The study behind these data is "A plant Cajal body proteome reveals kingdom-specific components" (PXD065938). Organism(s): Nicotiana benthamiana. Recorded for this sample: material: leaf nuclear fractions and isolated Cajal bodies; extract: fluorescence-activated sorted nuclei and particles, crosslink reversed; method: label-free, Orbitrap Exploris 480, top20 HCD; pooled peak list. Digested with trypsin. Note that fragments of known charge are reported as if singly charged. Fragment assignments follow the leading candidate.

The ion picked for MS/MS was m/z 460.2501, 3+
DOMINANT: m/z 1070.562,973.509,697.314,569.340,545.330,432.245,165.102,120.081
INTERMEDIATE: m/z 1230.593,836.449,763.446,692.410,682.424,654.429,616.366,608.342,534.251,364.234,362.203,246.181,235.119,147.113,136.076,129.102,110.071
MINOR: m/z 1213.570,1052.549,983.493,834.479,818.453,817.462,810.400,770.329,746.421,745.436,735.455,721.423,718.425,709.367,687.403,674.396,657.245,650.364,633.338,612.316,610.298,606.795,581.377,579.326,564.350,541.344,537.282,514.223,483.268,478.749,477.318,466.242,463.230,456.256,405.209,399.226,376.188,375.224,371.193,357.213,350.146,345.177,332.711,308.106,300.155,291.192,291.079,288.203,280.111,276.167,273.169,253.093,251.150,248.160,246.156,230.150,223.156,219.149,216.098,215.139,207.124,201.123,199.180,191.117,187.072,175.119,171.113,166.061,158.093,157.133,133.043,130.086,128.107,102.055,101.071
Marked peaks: 175.119 (y1 +R), 276.167 (y2 +T), 405.209 (y3 +E), 534.251 (y4 +E), 697.314 (y5 +Y), 810.400 (y6 +I), 456.256 (b4), 569.340 (b5 +L), 682.424 (b6 +I), 158.093 (y1-NH3), 191.117 (b3-H2O²⁺), 332.711 (b6-H2O²⁺), 541.344 (a5), 654.429 (a6), 102.055 (immonium E), 136.076 (immonium Y)
Rank 1: (+42.01)-RISGLIYEETR
Confidence in the match: toss-up, 50%
Measured neutral mass: 1377.728 Da